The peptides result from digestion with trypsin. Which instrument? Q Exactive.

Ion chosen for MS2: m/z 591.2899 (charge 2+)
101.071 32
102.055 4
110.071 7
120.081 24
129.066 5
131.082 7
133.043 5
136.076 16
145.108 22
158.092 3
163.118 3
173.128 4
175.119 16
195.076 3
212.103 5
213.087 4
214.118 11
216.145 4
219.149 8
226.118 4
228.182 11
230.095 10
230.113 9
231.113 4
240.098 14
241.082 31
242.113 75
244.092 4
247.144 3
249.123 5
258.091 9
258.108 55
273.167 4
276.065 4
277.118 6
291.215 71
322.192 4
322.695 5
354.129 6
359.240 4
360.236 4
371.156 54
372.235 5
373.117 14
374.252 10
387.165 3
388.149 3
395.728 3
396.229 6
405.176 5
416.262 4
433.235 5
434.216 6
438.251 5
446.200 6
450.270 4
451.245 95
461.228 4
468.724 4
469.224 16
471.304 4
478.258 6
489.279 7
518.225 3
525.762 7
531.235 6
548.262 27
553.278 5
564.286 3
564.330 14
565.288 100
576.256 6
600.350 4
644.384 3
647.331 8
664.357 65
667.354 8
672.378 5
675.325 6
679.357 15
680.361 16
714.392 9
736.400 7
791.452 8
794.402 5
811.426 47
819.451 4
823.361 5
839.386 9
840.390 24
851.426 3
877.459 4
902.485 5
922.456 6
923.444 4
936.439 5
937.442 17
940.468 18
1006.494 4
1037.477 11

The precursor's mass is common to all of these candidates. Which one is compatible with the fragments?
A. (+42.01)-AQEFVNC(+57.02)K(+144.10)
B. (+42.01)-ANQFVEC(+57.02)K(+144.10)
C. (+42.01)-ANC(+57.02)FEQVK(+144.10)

A
Matched b and y ion counts: 9 for A, 3 for B and 1 for C.

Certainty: firm, 99%
Annotated peaks:
291.22,y1 +K(+144.10)
451.25,y2 +C(+57.02)
565.29,y3 +N
664.36,y4 +V
811.43,y5 +F
940.47,y6 +E
242.11,b2 +(+42.01)-AQ
371.16,b3 +E
518.23,b4 +F
433.24,y2-H2O
434.22,y2-NH3
548.26,y3-NH3
647.33,y4-NH3
794.40,y5-NH3
922.46,y6-H2O
923.44,y6-NH3
525.76,y7-H2O(2+)
354.13,b3-NH3
214.12,a2
219.15,internal FV-CO
230.11,internal QE-CO
240.10,internal QE-H2O
247.14,internal FV
249.12,internal EF-CO
258.11,internal QE
277.12,internal EF
387.17,internal QEF-H2O
405.18,internal QEF
101.07,Imm-Q
102.06,Imm-E
120.08,Imm-F
133.04,Imm-C(cam)
145.11,cleaved tag